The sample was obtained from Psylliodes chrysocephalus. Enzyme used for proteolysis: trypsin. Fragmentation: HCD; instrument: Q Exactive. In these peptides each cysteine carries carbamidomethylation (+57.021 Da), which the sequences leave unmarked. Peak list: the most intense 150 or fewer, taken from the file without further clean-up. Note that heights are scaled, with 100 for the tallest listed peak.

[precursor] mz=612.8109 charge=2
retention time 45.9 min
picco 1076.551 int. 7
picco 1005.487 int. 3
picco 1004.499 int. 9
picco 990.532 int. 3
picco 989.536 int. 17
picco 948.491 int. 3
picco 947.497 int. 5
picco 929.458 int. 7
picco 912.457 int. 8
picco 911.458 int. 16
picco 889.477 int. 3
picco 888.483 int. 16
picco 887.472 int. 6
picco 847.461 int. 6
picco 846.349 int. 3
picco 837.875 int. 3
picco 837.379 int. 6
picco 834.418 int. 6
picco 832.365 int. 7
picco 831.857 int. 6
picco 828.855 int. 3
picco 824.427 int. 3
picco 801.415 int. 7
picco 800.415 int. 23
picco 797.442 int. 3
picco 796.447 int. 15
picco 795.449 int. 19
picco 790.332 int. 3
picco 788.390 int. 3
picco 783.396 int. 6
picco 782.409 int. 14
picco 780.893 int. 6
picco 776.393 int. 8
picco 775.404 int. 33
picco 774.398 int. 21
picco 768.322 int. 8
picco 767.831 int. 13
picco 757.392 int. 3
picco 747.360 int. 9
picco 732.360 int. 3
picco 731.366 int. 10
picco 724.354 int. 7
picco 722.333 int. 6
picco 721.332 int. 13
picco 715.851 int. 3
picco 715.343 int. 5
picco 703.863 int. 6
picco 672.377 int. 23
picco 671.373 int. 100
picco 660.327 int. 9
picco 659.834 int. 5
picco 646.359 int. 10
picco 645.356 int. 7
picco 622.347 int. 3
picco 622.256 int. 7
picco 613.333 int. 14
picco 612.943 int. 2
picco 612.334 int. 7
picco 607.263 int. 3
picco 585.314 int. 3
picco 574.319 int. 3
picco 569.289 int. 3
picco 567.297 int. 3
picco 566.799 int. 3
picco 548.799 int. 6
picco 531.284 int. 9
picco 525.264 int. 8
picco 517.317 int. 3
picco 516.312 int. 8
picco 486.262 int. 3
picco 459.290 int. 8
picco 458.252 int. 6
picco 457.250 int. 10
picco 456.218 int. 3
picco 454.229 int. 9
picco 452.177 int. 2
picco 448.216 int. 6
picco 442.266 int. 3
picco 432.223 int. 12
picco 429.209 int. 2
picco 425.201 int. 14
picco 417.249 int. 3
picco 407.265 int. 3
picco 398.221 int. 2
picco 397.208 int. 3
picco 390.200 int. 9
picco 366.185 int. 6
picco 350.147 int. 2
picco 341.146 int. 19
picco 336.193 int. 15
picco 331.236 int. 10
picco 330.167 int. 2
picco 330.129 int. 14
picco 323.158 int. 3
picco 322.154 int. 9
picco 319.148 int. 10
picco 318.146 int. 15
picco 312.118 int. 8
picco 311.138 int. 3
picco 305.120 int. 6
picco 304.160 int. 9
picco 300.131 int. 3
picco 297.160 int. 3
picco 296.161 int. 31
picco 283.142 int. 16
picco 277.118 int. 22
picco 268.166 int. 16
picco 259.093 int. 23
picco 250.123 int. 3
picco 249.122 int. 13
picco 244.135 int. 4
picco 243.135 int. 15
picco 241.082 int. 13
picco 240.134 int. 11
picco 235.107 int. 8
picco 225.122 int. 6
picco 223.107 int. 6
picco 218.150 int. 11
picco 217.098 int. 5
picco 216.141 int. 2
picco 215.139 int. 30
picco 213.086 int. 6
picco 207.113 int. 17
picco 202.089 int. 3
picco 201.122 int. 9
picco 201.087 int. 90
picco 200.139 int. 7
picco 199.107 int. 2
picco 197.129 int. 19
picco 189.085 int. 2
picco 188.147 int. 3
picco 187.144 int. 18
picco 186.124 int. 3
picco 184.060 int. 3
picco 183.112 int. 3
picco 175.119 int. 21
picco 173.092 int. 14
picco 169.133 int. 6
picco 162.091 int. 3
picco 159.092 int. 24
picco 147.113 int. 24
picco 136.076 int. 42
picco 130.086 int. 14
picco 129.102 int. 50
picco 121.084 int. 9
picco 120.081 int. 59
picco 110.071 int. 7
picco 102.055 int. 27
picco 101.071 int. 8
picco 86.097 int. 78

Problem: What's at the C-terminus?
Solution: K, that is, lysine.

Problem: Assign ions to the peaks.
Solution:
147.113	y1 +K
218.150	y2 +A
331.236	y3 +L
459.290	y4 +Q
574.319	y5 +D
671.373	y6 +P
336.193	y6++
800.415	y7 +E
929.458	y8 +E
225.122	b2 +[Gln->pyro-Glu]-QL
296.161	b3 +A
425.201	b4 +E
129.102	y1-H2O
130.086	y1-NH3
200.139	y2-H2O
201.122	y2-NH3
442.266	y4-NH3
782.409	y7-H2O
783.396	y7-NH3
911.458	y8-H2O
207.113	b2-H2O
197.129	a2
268.166	a3
397.208	a4
312.118	internal-AEE-H2O
330.129	internal-AEE
341.146	internal-PDQ
454.229	internal-PDQL
525.264	internal-PDQLA
86.097	L/I immonium
101.071	Q immonium
102.055	E immonium
672.377	y6 isotope
801.415	y7 isotope
912.457	y8-H2O isotope

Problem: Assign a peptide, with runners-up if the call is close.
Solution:
1) [Gln->pyro-Glu]-QLAEEPDQLAK - confident, 99%

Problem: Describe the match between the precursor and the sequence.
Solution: Theoretical m/z 612.8090; mass error +3.2 ppm.